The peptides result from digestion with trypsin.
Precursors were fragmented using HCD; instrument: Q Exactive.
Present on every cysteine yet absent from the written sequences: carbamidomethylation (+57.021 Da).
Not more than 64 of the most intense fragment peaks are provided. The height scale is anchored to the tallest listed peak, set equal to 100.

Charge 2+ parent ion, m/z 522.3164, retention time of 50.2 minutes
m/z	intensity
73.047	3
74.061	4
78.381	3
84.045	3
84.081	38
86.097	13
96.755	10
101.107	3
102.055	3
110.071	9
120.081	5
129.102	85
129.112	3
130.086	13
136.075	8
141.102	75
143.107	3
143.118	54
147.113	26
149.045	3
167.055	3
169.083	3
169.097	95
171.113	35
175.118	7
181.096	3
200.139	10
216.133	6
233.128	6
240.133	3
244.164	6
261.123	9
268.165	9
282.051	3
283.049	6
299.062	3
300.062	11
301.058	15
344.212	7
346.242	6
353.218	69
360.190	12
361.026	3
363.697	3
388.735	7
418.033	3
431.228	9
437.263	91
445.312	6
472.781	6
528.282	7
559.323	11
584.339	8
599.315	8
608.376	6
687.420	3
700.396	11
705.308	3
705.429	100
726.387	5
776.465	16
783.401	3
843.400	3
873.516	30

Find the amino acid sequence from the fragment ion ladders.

With m/z 522.3164 and charge 2+, the precursor has a neutral mass of 1042.618 Da.

Take water plus a proton (19.018) as the start and read the y series from the C-terminus:
y1 147.113: +128.095 = K
y3 346.242: +199.129 = a gap, perhaps A + K
y4 445.312: +99.070 = V
y5 608.376: +163.064 = Y
y6 705.429: +97.053 = P
y7 776.465: +71.036 = A
y8 873.516: +97.051 = P
Spacing between the final y ion and MH+: 170.11 = a gap, perhaps A + V, or G + L/I

b series, read from the N-terminus, beginning at a proton (1.007):
b2 171.113: +170.106 = a gap, perhaps A + V, or G + L/I
b3 268.165: +97.052 = P
b 599.315: +331.150 = an open gap

Result: [gap 170.106]PAPYV[gap 199.129]K, incomplete where a mass is shown.

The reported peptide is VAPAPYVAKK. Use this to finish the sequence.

170.106 = VA (calculated 170.106)
199.129 = AK (calculated 199.132)
Its calculated mass is 1042.618 Da, and the precursor gives 1042.618.

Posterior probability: 99%
Fragment ions: imm K-17 84.081, imm K 101.107, y1-18 129.102, y1-17 130.086, imm Y 136.075, internal AP-28 141.102, a2 143.118, y1 147.113, internal AP 169.097, b2 171.113, internal AK 200.139, internal PY-28 233.128, internal APA 240.133, internal PY 261.123, b3 268.165, y3 346.242, y6^2+ 353.218, internal PYV 360.190, y7^2+ 388.735, internal APYV 431.228, y8^2+ 437.263, y4 445.312, y9^2+ 472.781, internal PAPYV 528.282, internal PYVAK 559.323, b6 599.315, y5 608.376, y6 705.429, y7 776.465, y8 873.516